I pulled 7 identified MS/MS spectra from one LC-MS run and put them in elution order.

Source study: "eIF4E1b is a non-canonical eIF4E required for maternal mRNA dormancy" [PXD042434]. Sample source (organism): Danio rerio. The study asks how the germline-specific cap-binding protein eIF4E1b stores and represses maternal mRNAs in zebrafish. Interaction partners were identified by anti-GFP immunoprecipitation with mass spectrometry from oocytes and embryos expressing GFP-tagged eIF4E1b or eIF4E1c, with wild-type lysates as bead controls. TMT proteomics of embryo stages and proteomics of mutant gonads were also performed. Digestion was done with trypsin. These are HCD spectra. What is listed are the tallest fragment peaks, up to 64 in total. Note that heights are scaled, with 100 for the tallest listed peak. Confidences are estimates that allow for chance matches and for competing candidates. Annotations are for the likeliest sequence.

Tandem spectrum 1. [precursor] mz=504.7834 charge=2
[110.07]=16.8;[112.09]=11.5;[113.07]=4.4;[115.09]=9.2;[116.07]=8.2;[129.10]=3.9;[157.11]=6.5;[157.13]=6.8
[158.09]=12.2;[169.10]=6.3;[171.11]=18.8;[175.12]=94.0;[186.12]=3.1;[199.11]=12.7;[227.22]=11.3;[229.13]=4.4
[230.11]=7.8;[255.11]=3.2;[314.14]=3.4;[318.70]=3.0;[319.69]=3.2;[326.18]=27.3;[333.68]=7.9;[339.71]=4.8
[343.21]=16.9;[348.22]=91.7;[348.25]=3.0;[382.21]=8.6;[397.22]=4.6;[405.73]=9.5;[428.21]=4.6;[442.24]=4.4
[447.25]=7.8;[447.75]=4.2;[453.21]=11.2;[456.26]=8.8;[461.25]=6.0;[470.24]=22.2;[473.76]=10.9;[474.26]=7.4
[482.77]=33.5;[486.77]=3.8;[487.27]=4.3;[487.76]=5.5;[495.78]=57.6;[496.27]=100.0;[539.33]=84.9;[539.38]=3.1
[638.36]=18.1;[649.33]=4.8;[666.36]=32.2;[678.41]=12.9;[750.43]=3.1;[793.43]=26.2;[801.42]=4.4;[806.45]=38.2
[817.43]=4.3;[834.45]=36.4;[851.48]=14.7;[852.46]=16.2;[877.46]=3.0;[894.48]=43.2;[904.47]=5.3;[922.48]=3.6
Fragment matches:
- 175.12: y1 +R
- 343.21: y3 +PA
- 539.33: y5 +PV
- 348.22: y6^2 +R
- 405.73: y7^2 +D
- 456.26: y8^2 +T
- 199.11: b2 +PT
- 314.14: b3 +D
- 470.24: b4 +R
- 666.36: b6 +PV
- 333.68: b6^2
- 382.21: b7^2 +P
- 834.45: b8 +A
- 157.11: y1-H2O
- 158.09: y1-NH3
- 229.13: y2-NH3
- 326.18: y3-NH3
- 678.41: y6-NH3
- 339.71: y6-NH3^2
- 793.43: y7-NH3
- 397.22: y7-NH3^2
- 894.48: y8-NH3
- 447.25: y8-H2O^2
- 447.75: y8-NH3^2
- 453.21: b4-NH3
- 649.33: b6-NH3
- 817.43: b8-NH3
- 171.11: a2
- 442.24: a4
- 638.36: a6
- 806.45: a8
- 495.78: p-H2O^2
- 496.27: p-NH3^2
- 169.10: int PA
- 112.09: imm. R-NH3
Top candidate: PTDRPVPAR
ID confidence: 99%
Elemental formula: C43H73N15O13
Mass error: +1.0 ppm
Protein match: Zgc:55673 protein (lsm14b, A8E580)

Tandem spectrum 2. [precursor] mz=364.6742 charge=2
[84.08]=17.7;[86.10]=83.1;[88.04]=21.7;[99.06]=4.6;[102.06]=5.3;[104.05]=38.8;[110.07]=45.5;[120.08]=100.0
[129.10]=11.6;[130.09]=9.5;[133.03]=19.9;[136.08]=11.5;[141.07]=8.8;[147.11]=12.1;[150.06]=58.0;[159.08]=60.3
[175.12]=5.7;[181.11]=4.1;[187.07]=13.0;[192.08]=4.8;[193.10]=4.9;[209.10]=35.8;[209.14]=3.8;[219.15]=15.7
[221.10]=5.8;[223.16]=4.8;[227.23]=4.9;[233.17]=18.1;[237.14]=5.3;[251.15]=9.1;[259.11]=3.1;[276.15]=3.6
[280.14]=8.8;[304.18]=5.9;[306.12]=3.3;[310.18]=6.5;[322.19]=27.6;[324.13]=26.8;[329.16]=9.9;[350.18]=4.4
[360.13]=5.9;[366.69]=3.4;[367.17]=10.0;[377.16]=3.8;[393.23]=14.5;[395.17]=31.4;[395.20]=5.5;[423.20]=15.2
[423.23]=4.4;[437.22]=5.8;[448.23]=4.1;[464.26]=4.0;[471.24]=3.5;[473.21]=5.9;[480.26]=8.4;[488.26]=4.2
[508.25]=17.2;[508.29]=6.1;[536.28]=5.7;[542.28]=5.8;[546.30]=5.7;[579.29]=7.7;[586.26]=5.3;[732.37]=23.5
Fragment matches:
- 150.06: y1 +M
- 221.10: y2 +A
- 471.24: y4 +HL
- 542.28: y5 +A
- 187.07: b2 +DA
- 395.17: b4 +AH
- 508.25: b5 +L
- 579.29: b6 +A
- 377.16: b4-H2O
- 88.04: a1
- 159.08: a2
- 367.17: a4
- 480.26: a5
- 181.11: int AH-CO
- 209.10: int AH
- 223.16: int HL-CO
- 251.15: int HL
- 280.14: int AAH
- 322.19: int AHL
- 393.23: int AAHL
- 86.10: imm. L/I
- 104.05: imm. M
- 110.07: imm. H
Top candidate: DAAHLAM
ID confidence: 95%
Elemental formula: C30H49N9O10S
Mass error: +2.1 ppm
Termini: one end was not made by the enzyme

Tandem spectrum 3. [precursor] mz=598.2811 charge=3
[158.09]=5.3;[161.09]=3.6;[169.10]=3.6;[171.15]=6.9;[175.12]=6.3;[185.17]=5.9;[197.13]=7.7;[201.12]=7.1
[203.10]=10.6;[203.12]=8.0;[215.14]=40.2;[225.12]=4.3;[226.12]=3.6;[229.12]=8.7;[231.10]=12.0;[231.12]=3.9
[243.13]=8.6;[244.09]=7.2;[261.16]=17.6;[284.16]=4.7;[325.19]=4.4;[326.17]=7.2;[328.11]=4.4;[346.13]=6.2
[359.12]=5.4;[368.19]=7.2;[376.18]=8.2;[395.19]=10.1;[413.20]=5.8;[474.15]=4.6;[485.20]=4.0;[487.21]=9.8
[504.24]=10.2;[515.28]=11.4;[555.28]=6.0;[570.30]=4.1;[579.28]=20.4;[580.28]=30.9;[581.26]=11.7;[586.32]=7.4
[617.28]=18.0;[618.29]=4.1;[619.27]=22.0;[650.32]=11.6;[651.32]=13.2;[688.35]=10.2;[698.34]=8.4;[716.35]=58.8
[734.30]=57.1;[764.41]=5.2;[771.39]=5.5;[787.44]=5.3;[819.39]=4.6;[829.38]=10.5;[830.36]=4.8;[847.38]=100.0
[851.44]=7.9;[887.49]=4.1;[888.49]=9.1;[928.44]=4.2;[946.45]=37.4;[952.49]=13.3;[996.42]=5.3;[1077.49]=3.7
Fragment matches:
- 261.16: y2 +NK
- 376.18: y3 +N[+0.9840]
- 504.24: y4 +Q
- 619.27: y5 +D
- 734.30: y6 +D
- 1077.49: y9 +MVL
- 617.28: b5
- 716.35: b6 +V
- 847.38: b7 +M
- 946.45: b8 +V
- 487.21: y4-NH3
- 698.34: b6-H2O
- 829.38: b7-H2O
- 830.36: b7-NH3
- 928.44: b8-H2O
- 688.35: a6
- 819.39: a7
- 201.12: int EV-CO
- 203.10: int TE-CO
- 203.12: int VM-CO
- 229.12: int EV
- 231.10: int TE
- 231.12: int VM
- 244.09: int DQ
- 359.12: int DDQ
- 474.15: int DDQN[+0.9840]
Top candidate: KTEEEVMVLDDQN[+0.9840]NK
ID confidence: 95%
Elemental formula: C73H121N19O31S
Mass error: +1.0 ppm
Protein match: Myosin-9 isoform X1 (myh9b, A0AC58J082)

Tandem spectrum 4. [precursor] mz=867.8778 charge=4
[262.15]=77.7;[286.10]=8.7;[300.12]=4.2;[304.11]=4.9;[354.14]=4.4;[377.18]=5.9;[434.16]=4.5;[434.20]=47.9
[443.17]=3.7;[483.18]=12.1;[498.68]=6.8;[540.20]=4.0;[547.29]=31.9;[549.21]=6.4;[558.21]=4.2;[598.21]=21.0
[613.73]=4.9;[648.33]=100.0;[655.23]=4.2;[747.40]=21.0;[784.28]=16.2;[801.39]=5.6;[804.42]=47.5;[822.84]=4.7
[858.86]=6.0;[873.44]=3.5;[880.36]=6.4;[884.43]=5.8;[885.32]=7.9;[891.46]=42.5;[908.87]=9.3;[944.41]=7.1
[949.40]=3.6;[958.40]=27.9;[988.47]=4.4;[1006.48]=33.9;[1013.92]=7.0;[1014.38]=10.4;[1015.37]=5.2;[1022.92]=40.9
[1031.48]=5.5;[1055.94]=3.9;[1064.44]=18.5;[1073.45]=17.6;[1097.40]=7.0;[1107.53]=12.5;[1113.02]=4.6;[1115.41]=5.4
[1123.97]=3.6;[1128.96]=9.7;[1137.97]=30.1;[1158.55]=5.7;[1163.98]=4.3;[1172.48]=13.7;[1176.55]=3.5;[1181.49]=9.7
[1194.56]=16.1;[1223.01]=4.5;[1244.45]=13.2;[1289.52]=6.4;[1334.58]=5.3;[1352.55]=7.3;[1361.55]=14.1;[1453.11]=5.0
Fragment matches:
- 262.15: y2 +SR
- 377.18: y3 +D
- 434.20: y4 +G
- 547.29: y5 +L
- 648.33: y6 +T
- 747.40: y7 +V
- 804.42: y8 +G
- 891.46: y9 +S
- 1006.48: y10 +D
- 1107.53: y11 +T
- 1194.56: y12 +S
- 354.14: b3 +HSE
- 483.18: b4 +E
- 598.21: b5 +N[+0.9840]
- 655.23: b6 +G
- 784.28: b7 +E
- 885.32: b8 +T
- 443.17: b8^2
- 1115.41: b10 +ET
- 558.21: b10^2
- 1244.45: b11 +E
- 822.84: b14^2 +PFR
- 873.44: y9-H2O
- 988.47: y10-H2O
- 1176.55: y12-H2O
- 434.16: b8-H2O^2
- 498.68: b9-H2O^2
- 1097.40: b10-H2O
- 549.21: b10-H2O^2
- 613.73: b11-H2O^2
- 949.40: b17-NH3^2
- 1013.92: b18-NH3^2
- 1064.44: b19-NH3^2
- 1128.96: b20-NH3^2
- 1172.48: b21-NH3^2
- 1223.01: b22-NH3^2
- 1352.55: b25-NH3^2
- 286.10: int STD-H2O
- 304.11: int STD
Top candidate: HSEEN[+0.9840]GETETEPFRNGVETESTDSGVTLGDSR as its M+1 isotope
ID confidence: 90%
Elemental formula: C139H215N41O63
Protein match: Eukaryotic translation initiation factor 4 gamma 3 isoform X1 (eif4g3a, A0A8M3BDQ6)

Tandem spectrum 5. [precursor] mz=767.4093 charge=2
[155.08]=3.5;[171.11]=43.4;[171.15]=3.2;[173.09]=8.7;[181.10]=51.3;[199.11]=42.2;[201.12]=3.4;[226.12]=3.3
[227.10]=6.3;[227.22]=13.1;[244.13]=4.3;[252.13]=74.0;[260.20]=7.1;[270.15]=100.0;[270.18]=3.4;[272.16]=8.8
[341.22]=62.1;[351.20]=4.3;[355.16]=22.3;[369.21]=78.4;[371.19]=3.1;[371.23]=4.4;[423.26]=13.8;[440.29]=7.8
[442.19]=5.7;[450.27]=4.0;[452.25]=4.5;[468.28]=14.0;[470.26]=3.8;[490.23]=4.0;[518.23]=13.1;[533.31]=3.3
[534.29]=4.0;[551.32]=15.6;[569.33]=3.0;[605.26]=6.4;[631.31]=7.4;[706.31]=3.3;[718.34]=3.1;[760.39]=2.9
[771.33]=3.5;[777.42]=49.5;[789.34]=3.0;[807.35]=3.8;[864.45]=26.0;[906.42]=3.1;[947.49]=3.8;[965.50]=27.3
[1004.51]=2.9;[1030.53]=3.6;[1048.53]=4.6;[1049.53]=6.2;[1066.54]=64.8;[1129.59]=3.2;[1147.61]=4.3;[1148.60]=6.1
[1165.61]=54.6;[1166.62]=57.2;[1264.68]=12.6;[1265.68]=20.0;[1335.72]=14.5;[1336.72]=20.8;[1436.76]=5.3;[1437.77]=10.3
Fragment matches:
- 260.20: y2 +IK
- 423.26: y3 +Y
- 551.32: y4 +Q
- 777.42: y6 +PE
- 864.45: y7 +S
- 965.50: y8 +T
- 1066.54: y9 +T
- 1165.61: y10 +V
- 1264.68: y11 +V
- 1335.72: y12 +A
- 1436.76: y13 +T
- 199.11: b2 +PT
- 270.15: b3 +A
- 369.21: b4 +V
- 468.28: b5 +V
- 569.33: b6 +T
- 533.31: y4-H2O
- 534.29: y4-NH3
- 760.39: y6-NH3
- 947.49: y8-H2O
- 1048.53: y9-H2O
- 1147.61: y10-H2O
- 181.10: b2-H2O
- 252.13: b3-H2O
- 351.20: b4-H2O
- 450.27: b5-H2O
- 171.11: a2
- 341.22: a4
- 440.29: a5
- 155.08: int TA-H2O
- 173.09: int TA
- 201.12: int VT
- 227.10: int PE
- 270.18: int AVV
- 272.16: int TAV
- 355.16: int PEQ
- 371.23: int TAVV
- 442.19: int SPEQ
- 518.23: int PEQY
- 631.31: int PEQYI
- 1166.62: y10 13C
- 1336.72: y12 13C
Top candidate: PTAVVTTSPEQYIK
ID confidence: 90%
Elemental formula: C69H112N16O23
Mass error: -3.0 ppm
Protein match: Eukaryotic translation initiation factor 4E family member 1c isoform X1 (eif4e1c, A0AC58H109)
Termini: one end was not made by the enzyme

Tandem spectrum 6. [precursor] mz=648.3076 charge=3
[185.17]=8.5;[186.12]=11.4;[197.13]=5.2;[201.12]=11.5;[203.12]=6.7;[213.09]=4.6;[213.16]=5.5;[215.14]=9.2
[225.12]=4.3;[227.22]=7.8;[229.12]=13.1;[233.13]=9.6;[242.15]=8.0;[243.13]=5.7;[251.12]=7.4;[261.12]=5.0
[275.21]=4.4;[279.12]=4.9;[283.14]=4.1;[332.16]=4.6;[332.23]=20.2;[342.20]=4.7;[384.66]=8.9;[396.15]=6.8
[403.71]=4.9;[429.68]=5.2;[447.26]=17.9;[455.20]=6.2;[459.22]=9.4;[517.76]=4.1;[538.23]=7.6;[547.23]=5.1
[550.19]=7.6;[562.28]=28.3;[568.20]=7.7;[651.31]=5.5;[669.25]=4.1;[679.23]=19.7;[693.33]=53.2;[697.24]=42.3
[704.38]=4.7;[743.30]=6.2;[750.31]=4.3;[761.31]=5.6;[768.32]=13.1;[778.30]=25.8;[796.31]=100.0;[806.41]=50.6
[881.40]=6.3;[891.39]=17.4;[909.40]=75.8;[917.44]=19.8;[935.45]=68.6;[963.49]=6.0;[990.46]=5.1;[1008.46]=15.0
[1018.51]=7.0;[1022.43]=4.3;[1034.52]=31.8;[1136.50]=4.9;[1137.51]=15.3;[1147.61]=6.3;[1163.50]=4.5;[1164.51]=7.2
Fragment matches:
- 275.21: y2 +KK
- 332.23: y3 +G
- 447.26: y4 +N[+0.9840]
- 562.28: y5 +D
- 693.33: y6 +M
- 806.41: y7 +L
- 403.71: y7^2
- 935.45: y8 +E
- 1034.52: y9 +V
- 517.76: y9^2
- 1147.61: y10 +L
- 396.15: b3 +EEH
- 568.20: b5 +GD
- 697.24: b6 +E
- 796.31: b7 +V
- 909.40: b8 +L
- 455.20: b8^2
- 1008.46: b9 +V
- 1137.51: b10 +E
- 917.44: y8-H2O
- 459.22: y8-H2O^2
- 550.19: b5-H2O
- 679.23: b6-H2O
- 778.30: b7-H2O
- 891.39: b8-H2O
- 990.46: b9-H2O
- 669.25: a6
- 768.32: a7
- 881.40: a8
- 185.17: int VL-CO
- 186.12: int GK
- 201.12: int EV-CO
- 213.16: int VL
- 215.14: int EL-CO
- 225.12: int EL-H2O
- 229.12: int EV
- 243.13: int EL
- 342.20: int EVL
Top candidate: EEHGDEVLVELMDN[+0.9840]GKK
ID confidence: 99%
Elemental formula: C81H131N21O32S
Mass error: +1.0 ppm
Protein match: Myosin-11a isoform X1 (myh11a, A0A8M9QFE6)

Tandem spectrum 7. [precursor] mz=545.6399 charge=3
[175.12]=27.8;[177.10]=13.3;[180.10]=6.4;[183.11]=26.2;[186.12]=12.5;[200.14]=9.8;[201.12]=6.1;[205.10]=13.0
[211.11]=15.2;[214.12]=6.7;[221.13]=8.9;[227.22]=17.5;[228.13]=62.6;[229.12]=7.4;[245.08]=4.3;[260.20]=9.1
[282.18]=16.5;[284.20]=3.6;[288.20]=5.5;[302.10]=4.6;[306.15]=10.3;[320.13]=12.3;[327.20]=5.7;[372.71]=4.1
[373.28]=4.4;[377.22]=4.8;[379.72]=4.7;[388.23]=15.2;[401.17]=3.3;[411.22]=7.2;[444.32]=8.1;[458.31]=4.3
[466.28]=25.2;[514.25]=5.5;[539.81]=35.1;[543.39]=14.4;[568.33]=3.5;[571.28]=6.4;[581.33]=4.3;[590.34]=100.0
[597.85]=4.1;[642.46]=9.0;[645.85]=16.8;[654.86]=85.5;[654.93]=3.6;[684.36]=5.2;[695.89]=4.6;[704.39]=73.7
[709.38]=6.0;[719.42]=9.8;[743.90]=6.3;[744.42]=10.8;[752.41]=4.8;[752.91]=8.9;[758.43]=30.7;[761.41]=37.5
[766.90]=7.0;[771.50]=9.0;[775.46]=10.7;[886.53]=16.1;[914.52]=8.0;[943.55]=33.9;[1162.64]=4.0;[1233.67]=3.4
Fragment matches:
- 175.12: y1 +R
- 288.20: y2 +L
- 775.46: y6
- 388.23: y6^2
- 466.28: y8^2 +GV
- 539.81: y9^2 +F
- 590.34: y10^2 +T
- 654.86: y11^2 +E
- 704.39: y12^2 +V
- 761.41: y13^2 +N
- 228.13: b2 +LN
- 327.20: b3 +V
- 758.43: y6-NH3
- 379.72: y6-NH3^2
- 914.52: y8-NH3
- 1162.64: y10-NH3
- 581.33: y10-H2O^2
- 645.85: y11-H2O^2
- 695.89: y12-NH3^2
- 752.41: y13-H2O^2
- 752.91: y13-NH3^2
- 211.11: b2-NH3
- 200.14: a2
- 177.10: int FG-CO
- 186.12: int NV-CO
- 201.12: int VE-CO
- 205.10: int FG
- 214.12: int NV
- 229.12: int VE
- 306.15: int TFG
Top candidate: LNVETFGVPGR[+14.0157]YLR
ID confidence: 85%
Elemental formula: C75H119N21O20
Mass error: +2.3 ppm
Protein match: Zgc:55673 protein (lsm14b, A8E580)